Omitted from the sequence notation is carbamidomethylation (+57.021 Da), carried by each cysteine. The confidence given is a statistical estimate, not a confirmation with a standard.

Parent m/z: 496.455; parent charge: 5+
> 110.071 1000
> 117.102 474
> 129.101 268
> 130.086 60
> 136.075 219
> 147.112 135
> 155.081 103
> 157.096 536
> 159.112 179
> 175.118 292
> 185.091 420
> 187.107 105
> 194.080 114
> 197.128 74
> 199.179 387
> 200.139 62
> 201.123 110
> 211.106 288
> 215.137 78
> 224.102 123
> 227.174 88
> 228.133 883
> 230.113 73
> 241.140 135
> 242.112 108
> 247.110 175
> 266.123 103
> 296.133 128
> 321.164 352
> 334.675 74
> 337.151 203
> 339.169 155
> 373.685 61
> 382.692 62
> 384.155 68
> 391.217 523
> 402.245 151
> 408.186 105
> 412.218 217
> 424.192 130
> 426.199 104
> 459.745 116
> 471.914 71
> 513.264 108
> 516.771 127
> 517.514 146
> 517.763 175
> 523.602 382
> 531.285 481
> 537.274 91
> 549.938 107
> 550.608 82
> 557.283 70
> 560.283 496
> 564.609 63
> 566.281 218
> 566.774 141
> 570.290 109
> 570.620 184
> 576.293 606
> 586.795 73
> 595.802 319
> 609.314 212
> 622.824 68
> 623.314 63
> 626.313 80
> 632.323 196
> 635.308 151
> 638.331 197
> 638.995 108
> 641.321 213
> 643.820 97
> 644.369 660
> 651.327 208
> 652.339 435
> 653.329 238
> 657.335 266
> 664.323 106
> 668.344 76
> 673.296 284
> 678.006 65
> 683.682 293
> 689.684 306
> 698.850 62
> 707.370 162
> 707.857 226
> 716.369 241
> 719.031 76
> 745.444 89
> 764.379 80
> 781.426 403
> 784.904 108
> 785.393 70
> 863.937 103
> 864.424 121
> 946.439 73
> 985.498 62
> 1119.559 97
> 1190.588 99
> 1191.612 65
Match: VQPSPGSVGTHQLASGGHHIEVQR (secure)
Elemental formula: C105H168N36O34 | Theoretical neutral mass: 2477.2524 Da | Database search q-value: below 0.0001 | Protein match: PHD finger protein 12 (PHF12, Q96QT6) | Location: 766-789 | Taxon: Homo sapiens | Order not fixed by the main ion series: V1-Q2, P3-S4, V22-Q23
What each peak is:
y1 175.12
y3 402.25
y4 531.29
y5 644.37
y6 781.43
y6²⁺ 391.22
y7²⁺ 459.75
y9²⁺ 516.77
y10 1119.56
y10²⁺ 560.28
y11 1190.59
y11²⁺ 595.80
y12²⁺ 652.34
y13²⁺ 716.37
y14²⁺ 784.90
y14³⁺ 523.60
y15³⁺ 557.28
y16²⁺ 863.94
y16³⁺ 576.29
y17³⁺ 609.31
y18³⁺ 638.33
y19²⁺ 985.50
y19³⁺ 657.34
y20³⁺ 689.68
b2 228.13
b4 412.22
b6 566.28
b7 653.33
y11-H2O²⁺ 586.80
y12-NH3²⁺ 643.82
y13-H2O²⁺ 707.37
y13-NH3²⁺ 707.86
b2-NH3 211.11
b7-H2O 635.31
a2 200.14
internal VG-CO 129.10
internal PG 155.08
internal VG 157.10
internal SV-CO 159.11
internal PS 185.09
internal SV 187.11
internal SPG-H2O 224.10
internal SPG 242.11
internal HQ 266.12
internal GTH 296.13
internal GTHQ 424.19
internal PSPGS 426.20
H immonium 110.07

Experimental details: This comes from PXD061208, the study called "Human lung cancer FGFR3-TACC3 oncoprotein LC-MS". Sample: Homo sapiens. Digestion was done with trypsin. How were the spectra acquired? On Orbitrap Exploris 480, using HCD.